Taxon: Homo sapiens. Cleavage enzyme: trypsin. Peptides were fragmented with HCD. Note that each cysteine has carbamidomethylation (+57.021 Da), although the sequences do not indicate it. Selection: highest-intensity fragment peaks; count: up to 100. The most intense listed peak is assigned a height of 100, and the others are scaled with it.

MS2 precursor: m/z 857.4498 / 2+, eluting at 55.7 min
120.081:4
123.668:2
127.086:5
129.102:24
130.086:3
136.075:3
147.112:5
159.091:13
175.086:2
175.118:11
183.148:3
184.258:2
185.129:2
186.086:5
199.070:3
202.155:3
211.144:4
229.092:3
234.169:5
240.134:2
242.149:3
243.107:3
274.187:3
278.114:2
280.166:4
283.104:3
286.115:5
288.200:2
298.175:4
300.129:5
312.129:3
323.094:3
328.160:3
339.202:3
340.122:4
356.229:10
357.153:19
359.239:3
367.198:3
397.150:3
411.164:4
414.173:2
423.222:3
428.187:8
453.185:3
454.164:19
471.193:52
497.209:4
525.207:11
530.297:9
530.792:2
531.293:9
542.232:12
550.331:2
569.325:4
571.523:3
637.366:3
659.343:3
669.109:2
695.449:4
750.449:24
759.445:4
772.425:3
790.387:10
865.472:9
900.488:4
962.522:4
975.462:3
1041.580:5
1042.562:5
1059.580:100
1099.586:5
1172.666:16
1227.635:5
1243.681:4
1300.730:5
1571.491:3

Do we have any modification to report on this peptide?
Yes. Mods: carbamylation on the N-terminus.

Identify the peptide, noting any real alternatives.
[+43.0058]-AANNGALPPDLSYIVR (0.99)

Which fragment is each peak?
136.075 [Imm-Y]; 175.118 [y1]; 183.148 [internal LP-CO]; 185.129 [internal AL]; 186.086 [b2]; 211.144 [internal LP]; 229.092 [internal NN]; 242.149 [internal GAL]; 243.107 [internal NGA]; 274.187 [y2]; 283.104 [b3-NH3]; 286.115 [internal NNG]; 300.129 [b3]; 339.202 [internal GALP]; 357.153 [internal ANNG]; 397.150 [b4-NH3]; 414.173 [b4]; 423.222 [internal LPPD]; 453.185 [b5-H2O]; 454.164 [b5-NH3]; 471.193 [b5]; 525.207 [b6-NH3]; 530.297 [y9++]; 542.232 [b6]; 550.331 [y4]; 637.366 [y5]; 750.449 [y6]; 865.472 [y7]; 962.522 [y8]; 1041.580 [y9-H2O]; 1042.562 [y9-NH3]; 1059.580 [y9]; 1172.666 [y10]; 1300.730 [y12]

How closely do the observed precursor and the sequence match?
The calculated value is m/z 857.4496, and the resulting error is +0.3 ppm.